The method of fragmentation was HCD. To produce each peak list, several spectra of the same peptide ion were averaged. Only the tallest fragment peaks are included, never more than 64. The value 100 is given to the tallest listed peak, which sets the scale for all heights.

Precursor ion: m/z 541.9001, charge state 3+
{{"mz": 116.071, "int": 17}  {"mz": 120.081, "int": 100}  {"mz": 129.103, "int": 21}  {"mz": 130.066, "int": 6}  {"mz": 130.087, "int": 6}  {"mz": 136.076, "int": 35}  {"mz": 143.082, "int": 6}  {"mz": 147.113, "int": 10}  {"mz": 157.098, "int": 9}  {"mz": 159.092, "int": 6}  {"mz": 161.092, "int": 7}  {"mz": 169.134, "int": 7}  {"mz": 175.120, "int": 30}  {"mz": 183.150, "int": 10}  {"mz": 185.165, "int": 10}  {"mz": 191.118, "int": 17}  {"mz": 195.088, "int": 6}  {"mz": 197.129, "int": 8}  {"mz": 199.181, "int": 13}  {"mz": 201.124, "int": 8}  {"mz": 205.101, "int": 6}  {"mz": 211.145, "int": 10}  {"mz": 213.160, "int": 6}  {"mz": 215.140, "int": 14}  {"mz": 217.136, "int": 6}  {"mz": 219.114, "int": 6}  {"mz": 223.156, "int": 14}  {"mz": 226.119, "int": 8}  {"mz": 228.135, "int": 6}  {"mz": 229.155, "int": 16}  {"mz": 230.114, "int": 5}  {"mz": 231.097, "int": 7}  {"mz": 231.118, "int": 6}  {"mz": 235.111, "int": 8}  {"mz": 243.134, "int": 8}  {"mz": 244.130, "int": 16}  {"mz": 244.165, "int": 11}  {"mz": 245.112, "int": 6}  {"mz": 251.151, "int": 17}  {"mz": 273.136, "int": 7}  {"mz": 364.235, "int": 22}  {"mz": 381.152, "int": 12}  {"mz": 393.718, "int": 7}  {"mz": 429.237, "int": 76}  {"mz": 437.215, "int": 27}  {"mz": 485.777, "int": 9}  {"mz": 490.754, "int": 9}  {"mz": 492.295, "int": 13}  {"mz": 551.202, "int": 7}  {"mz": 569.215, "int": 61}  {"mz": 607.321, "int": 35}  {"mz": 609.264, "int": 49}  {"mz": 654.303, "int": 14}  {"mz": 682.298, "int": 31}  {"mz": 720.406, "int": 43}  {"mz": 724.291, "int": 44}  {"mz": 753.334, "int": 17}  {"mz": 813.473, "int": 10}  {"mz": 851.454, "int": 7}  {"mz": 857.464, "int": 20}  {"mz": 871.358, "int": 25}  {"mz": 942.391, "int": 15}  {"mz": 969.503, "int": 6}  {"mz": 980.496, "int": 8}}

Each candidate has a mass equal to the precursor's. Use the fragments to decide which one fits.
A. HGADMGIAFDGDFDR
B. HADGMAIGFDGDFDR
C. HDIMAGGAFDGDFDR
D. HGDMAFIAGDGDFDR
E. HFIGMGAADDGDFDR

A
Totals of matched b and y ions: 12 for A, 8 for B, 9 for C, 6 for D and 5 for E.

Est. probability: 0.99
Peak annotations:
| m/z | ion |
|---|---|
| 175.120 | y1 |
| 437.215 | y3 |
| 219.114 | y3^2+ |
| 609.264 | y5 |
| 724.291 | y6 |
| 871.358 | y7 |
| 942.391 | y8 |
| 195.088 | b2 |
| 381.152 | b4 |
| 569.215 | b6 |
| 682.298 | b7 |
| 753.334 | b8 |
| 551.202 | b6-H2O |
| 654.303 | a7 |
| 120.081 | F immonium |